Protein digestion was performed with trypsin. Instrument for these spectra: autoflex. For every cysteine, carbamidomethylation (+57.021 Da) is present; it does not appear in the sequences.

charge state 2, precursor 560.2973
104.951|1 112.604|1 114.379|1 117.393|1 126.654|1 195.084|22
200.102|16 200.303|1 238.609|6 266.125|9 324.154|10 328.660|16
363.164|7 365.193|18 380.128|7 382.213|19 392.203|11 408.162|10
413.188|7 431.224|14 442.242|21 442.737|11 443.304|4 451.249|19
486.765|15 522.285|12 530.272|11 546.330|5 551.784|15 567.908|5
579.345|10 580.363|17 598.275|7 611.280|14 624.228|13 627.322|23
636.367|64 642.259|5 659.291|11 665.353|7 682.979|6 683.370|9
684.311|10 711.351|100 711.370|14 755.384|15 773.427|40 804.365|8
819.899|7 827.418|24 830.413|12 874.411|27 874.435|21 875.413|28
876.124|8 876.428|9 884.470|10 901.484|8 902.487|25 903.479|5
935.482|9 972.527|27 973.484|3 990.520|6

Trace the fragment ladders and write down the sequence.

The neutral mass is 1118.580 Da for the 2+ precursor at m/z 560.2973.

Beginning at water plus a proton (19.018), read the y ions from the C-terminus:
y? 579.345: +560.327 = residues left unassigned
y? 636.367: +57.022 = G
y? 773.427: +137.060 = H
y? 901.484: +128.057 = Q
y? 972.527: +71.043 = A
Remainder from the last y ion to MH+: 147.06 = F

Reading from the N-terminal end, the b series starts at a proton (1.007):
b? 598.275: +597.268 = residues left unassigned
b? 711.351: +113.076 = L/I
b? 874.411: +163.060 = Y
b? 973.484: +99.073 = V
Whole peptide (MH+, less water) minus the last b ion: 128.09 = K

Between the cleavages of b 598.275 and y 579.345, by the precursor mass: 57.03 = G

The spectrum is assigned to FAQHGGIYVK, calculated mass 1118.587 Da. The steps do not tell L from I, so the letters chosen there are not shown by the ladders.

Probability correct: 99%
Ion assignments: 365.193 [internal HGGI] | 442.737 [y8-NH3++] | 451.249 [y8++] | 486.765 [y9++] | 551.784 [precursor-NH3++] | 579.345 [y5+] | 598.275 [b6+] | 636.367 [y6+] | 711.351 [b7+] | 773.427 [y7+] | 874.411 [b8+] | 875.413 [b8+ iso1] | 884.470 [y8-NH3+] | 901.484 [y8+] | 972.527 [y9+] | 973.484 [b9+]